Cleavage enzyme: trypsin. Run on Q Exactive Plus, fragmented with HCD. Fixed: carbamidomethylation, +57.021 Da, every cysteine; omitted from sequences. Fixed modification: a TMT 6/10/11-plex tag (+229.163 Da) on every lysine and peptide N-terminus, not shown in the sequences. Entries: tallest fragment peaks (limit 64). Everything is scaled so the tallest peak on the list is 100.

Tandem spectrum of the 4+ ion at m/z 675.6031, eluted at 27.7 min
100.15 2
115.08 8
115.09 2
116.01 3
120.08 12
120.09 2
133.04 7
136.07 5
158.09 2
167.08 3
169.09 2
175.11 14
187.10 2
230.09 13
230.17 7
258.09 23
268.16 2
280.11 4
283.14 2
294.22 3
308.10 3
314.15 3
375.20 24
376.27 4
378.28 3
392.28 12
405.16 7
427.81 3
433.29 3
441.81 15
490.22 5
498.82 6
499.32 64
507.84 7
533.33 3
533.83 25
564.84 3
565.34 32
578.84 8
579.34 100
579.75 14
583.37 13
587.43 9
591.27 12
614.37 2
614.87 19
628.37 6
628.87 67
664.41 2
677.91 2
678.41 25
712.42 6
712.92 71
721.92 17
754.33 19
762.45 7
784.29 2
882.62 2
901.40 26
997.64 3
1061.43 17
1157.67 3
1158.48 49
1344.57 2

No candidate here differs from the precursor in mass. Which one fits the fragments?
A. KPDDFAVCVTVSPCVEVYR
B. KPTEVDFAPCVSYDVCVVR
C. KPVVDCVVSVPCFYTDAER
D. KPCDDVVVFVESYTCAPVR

C, sequence KPVVDCVVSVPCFYTDAER. Count the b and y ions that match: 2 for A, 3 for B, 20 for C and 2 for D.

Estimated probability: 99%
Fragment annotation: 230.09 (int PC-CO), 230.17 (cleaved tag), 258.09 (int PC), 280.11 (int CF-CO), 294.22 (b1²⁺), 308.10 (int CF), 375.20 (y3), 392.28 (b3²⁺), 405.16 (int PCF), 433.29 (b4-NH3²⁺), 441.81 (b4²⁺), 490.22 (y4), 499.32 (b5²⁺), 579.34 (b6²⁺), 579.75 (y9²⁺), 587.43 (b1), 591.27 (y5), 628.87 (b7²⁺), 678.41 (b8²⁺), 712.92 (b9-H2O²⁺), 721.92 (b9²⁺), 754.33 (y6), 762.45 (b10-H2O²⁺), 784.29 (int PCFYTD), 882.62 (b4), 901.40 (y7), 997.64 (b5), 1061.43 (y8), 1157.67 (b6), 1158.48 (y9)